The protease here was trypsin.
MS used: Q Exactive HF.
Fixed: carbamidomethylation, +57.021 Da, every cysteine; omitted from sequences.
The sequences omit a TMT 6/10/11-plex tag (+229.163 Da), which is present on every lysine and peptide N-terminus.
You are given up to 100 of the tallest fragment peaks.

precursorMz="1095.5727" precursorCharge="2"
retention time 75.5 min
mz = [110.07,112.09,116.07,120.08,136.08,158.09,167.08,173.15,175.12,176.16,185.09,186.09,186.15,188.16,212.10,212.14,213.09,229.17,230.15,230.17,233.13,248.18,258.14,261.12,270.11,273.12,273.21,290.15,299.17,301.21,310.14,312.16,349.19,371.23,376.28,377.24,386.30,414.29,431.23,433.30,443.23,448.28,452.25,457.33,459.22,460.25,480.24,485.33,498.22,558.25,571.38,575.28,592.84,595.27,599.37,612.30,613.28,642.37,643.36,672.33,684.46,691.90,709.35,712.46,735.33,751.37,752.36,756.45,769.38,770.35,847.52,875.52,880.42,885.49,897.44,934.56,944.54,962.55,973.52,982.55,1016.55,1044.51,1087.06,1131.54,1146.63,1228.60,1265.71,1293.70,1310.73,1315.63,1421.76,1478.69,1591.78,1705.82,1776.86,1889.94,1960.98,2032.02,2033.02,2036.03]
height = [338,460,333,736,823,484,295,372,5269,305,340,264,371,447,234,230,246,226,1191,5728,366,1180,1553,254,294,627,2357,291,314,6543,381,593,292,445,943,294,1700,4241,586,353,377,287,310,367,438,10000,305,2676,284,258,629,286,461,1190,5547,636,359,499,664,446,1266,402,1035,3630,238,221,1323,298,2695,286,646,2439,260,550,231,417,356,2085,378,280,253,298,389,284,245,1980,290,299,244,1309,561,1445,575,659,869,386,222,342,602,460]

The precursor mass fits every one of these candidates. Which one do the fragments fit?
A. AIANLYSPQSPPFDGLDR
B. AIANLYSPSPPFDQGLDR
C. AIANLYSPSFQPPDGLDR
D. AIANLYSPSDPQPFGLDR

Best fit: C

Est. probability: 0.99
Fragment ions:
ion	m/z
y4	460.25
b1	301.21
whole tag	230.17
b4	599.37
y1	175.12
b2	414.29
b5	712.46
y7	769.38
b3	485.33
b6	875.52
a1	273.21
b7	962.55
y11	1228.60
a2	386.30
y13	1478.69
y7-NH3	752.36
y12	1315.63
a5	684.46
internal-PPDGLD	595.27
y16	1776.86
immonium Y	136.08
immonium F	120.08
y15	1705.82
a6	847.52
a4	571.38
y2-NH3	273.12
y14	1591.78
b11	1421.76
y1-NH3	158.09
immonium R-NH3	112.09
y6	672.33
a7	934.56
precursor-NH3 2+	1087.06
y17	1889.94
internal-PPD	310.14
y4-NH3	443.23
a3	457.33
b7-H2O	944.54
internal-SP	185.09
internal-IAN	299.17
internal-PPDGL	480.24
b10	1293.70
y9	1044.51
internal-SP-H2O	167.08
internal-PDG	270.11
y2	290.15
a10	1265.71
y5	575.28
internal-PDGLD	498.22
y10	1131.54
internal-AN	186.09
y8-NH3	880.42
y5-NH3	558.25
internal-PD	213.09
b9	1146.63
y8	897.44
y7-H2O	751.37